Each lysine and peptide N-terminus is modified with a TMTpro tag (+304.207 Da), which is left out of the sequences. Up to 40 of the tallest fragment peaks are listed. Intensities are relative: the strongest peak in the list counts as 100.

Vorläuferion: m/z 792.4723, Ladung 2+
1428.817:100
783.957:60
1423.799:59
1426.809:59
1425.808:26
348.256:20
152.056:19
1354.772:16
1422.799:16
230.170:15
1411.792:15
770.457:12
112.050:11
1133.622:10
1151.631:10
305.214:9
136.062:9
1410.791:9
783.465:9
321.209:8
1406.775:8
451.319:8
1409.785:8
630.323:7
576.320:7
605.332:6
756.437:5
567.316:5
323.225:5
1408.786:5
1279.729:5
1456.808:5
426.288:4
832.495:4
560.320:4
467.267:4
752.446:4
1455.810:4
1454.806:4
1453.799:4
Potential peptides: unknown
Measured neutral mass: 1582.930 Da

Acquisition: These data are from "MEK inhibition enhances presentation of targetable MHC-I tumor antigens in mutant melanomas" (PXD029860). Sample species: Homo sapiens. MHC-I peptide immunoprecipitation from melanoma cell lines treated with MEK inhibitors (binimetinib or trametinib), multiplexed quantitative LC-MS/MS on Orbitrap Q Exactive HF-X or Orbitrap Exploris 480. Experimental condition: strain: SK-MEL-28; material: melanoma cells. The protease here was trypsin. Tandem mass spectra were obtained on Orbitrap Exploris 480 by means of HCD fragmentation.